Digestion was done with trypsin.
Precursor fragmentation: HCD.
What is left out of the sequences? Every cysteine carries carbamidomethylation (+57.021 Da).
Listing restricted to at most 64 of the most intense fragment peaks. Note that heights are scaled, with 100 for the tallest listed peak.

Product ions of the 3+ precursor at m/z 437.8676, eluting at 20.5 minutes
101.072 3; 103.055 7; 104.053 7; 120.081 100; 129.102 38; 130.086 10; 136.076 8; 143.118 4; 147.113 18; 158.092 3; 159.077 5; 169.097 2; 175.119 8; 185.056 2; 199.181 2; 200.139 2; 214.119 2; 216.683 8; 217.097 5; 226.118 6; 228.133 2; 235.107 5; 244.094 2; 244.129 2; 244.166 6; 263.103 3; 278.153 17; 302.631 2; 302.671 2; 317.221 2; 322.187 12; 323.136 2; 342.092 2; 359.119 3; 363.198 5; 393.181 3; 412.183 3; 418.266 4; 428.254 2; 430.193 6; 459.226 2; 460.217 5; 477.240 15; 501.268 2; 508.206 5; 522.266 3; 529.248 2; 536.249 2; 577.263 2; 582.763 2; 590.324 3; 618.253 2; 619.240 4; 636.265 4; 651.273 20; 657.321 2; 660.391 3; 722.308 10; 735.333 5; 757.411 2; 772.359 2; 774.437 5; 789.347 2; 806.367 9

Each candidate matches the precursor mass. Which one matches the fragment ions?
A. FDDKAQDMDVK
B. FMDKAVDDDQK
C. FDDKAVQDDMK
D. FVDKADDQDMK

The answer is FDDKAVQDDMK, option C. Matched b and y fragment ions: 6 for A, 2 for B, 11 for C and 6 for D.

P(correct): 99%
Fragment ions: 101.07 -> imm(Q) | 104.05 -> imm(M) | 120.08 -> imm(F) | 129.10 -> y1-H2O | 130.09 -> y1-NH3 | 147.11 -> y1 | 200.14 -> int. KA | 228.13 -> int. VQ | 235.11 -> a2 | 244.09 -> int. QD | 244.13 -> int. DK | 263.10 -> b2 | 278.15 -> y2 | 359.12 -> int. QDD | 393.18 -> y3 | 430.19 -> int. DDKA | 459.23 -> y8-NH3++ | 460.22 -> b8++ | 508.21 -> y4 | 577.26 -> b5 | 582.76 -> y10++ | 618.25 -> y5-H2O | 619.24 -> y5-NH3 | 636.27 -> y5 | 735.33 -> y6 | 789.35 -> y7-NH3 | 806.37 -> y7
Likely co-fragmented peptide: VNELTGIK (2+), giving 214.12 -> b2 | 317.22 -> y3 | 418.27 -> y4 | 660.39 -> y6 | 774.44 -> y7